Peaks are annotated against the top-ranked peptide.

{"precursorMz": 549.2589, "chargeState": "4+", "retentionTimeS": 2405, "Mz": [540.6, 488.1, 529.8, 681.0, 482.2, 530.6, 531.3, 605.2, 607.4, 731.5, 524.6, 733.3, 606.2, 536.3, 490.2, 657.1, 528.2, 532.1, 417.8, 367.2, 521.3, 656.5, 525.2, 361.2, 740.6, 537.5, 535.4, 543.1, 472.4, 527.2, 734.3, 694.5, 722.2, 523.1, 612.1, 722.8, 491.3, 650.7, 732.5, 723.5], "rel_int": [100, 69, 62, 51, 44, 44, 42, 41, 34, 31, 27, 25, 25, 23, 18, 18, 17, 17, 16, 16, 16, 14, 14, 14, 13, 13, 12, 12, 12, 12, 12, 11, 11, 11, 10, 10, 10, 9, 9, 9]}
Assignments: 361.2 = y(2)+; 367.2 = y(5)++ or b(10)+++; 488.1 = b(13)+++; 490.2 = y(3)+; 605.2 = y(4)+; 607.4 = b(11)++; 681.0 = b(12)++; 731.5 = b(13)++; 733.3 = y(5)+; 734.3 = y(5)+ 13C
Best candidate: AHMAFRDVAVDFTQDEWR
Assignment confidence: 0.90
Modifications: none
Formula: C97H140N28O29S
Theoretical neutral mass: 2193.0062 Da
Cleavages seen: 6 of 17

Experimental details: Sample details: run type: standard; material: synthetic tryptic peptide pool. Precursors were fragmented using CID; instrument: Orbitrap Fusion ETD. Fragment masses are of low resolution, good to about 0.5 m/z. The sample consists of synthetic peptides.